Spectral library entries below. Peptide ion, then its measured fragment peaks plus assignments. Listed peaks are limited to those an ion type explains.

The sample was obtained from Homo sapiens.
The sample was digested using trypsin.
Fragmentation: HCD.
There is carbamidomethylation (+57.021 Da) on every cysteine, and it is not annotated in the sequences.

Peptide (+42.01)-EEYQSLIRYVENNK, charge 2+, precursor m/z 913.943
129.103 21 [y1-18]
130.086 11 [y1-17]
136.076 43 [Y immonium]
144.066 12 [a1]
147.113 29 [y1]
244.131 12 [y2-17]
261.156 38 [y2]
273.110 23 [a2]
283.093 11 [b2-18]
301.103 61 [b2]
358.174 7 [y3-17]
375.198 24 [y3]
487.223 11 [y4-17]
504.246 22 [y4]
661.250 12 [b5-18]
679.269 14 [b5]
682.370 16 [y11^2]
763.902 27 [y12^2]
828.429 10 [y13^2]
904.940 72 [precursor-18^2]
905.440 100 [b7]
922.480 19 [y7]
1018.542 11 [y8-17]
1035.567 17 [y8]
1061.540 12 [b8]
1235.675 41 [y10]
1323.663 28 [b10]
1346.727 15 [y11-17]
1363.741 23 [y11]
1452.699 30 [b11]
1526.800 16 [y12]
1566.749 24 [b12]
1680.801 16 [b13]
How sure: 90%